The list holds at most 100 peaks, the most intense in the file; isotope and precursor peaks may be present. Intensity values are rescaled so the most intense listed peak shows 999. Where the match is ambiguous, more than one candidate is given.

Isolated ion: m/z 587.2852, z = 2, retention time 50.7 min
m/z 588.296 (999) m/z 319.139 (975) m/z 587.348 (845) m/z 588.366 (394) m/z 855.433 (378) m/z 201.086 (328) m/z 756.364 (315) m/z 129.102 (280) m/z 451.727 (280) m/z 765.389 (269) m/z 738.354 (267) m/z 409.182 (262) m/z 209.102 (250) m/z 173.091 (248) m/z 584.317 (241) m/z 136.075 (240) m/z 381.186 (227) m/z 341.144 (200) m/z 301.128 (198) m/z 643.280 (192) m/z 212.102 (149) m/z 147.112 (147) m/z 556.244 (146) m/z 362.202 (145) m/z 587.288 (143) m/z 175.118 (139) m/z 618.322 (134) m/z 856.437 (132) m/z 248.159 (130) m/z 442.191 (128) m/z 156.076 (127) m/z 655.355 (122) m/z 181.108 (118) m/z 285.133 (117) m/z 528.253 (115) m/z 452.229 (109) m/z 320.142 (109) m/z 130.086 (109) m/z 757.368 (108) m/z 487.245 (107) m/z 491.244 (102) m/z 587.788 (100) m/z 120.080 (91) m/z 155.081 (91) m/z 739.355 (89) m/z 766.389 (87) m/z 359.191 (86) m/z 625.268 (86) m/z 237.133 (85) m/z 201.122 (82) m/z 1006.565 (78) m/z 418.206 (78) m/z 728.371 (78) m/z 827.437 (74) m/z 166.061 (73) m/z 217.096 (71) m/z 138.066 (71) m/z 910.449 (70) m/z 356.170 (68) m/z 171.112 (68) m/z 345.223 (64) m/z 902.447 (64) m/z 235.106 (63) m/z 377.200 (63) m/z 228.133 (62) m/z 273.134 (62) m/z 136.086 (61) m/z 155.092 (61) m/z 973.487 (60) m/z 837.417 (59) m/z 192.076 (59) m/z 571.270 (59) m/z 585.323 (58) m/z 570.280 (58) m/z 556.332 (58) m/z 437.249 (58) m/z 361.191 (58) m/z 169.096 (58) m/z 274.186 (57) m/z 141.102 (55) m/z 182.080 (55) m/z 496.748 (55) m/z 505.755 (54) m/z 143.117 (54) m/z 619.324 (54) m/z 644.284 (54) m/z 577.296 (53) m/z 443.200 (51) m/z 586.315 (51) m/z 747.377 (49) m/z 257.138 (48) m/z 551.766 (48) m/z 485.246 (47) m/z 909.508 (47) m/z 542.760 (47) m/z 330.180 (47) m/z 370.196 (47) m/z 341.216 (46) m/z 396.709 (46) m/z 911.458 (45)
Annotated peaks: 182.080 y1 +Y, 319.139 y2 +H, 418.206 y3 +V, 618.322 y5 +SL, 765.389 y6 +F, 902.447 y7 +H, 451.727 y7(2+), 973.487 y8 +A, 487.245 y8(2+), 551.766 y9(2+) +E, 201.086 b2 +AE, 409.182 b4 +AH, 556.244 b5 +F, 643.280 b6 +S, 756.364 b7 +L, 855.433 b8 +V, 496.748 b9(2+) +H, 301.128 y2-H2O, 747.377 y6-H2O, 542.760 y9-H2O(2+), 625.268 b6-H2O, 738.354 b7-H2O, 837.417 b8-H2O, 173.091 a2, 381.186 a4, 528.253 a5, 728.371 a7, 827.437 a8, 587.288 prec(2+), 181.108 int AH-CO, 201.122 int SL, 209.102 int AH, 217.096 int FS-H2O, 235.106 int FS, 237.133 int VH, 257.138 int HF-CO, 285.133 int HF, 356.170 int AHF, 437.249 int SLVH, 443.200 int AHFS, 485.246 int HFSL, 120.080 imm. F, 136.075 imm. Y, 320.142 y2 M+1, 452.229 y7(2+) M+1, 587.788 prec(2+) M+1, 619.324 y5 M+1, 644.284 b6 M+1, 739.355 b7-H2O M+1, 757.368 b7 M+1, 766.389 y6 M+1, 856.437 b8 M+1
Top hit: AEAHFSLVHY
Estimated confidence: secure
Mods: none; Theoretical neutral mass: 1172.5615 Da; Intensity explained: 55%; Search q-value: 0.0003; Termini: one end was not made by the enzyme

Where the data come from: Species: Mus musculus. The study examines how pancreatic cancer-induced cachexia changes the active kinome of skeletal muscle. Mice received orthotopic pancreatic cancer cells or a sham surgery. Quadriceps muscle was collected when tumour-bearing mice showed cachexia and was profiled by kinase inhibitor bead enrichment and LC-MS/MS. Protease used: trypsin. Instrument used: Q Exactive HF. Fragmentation used: HCD.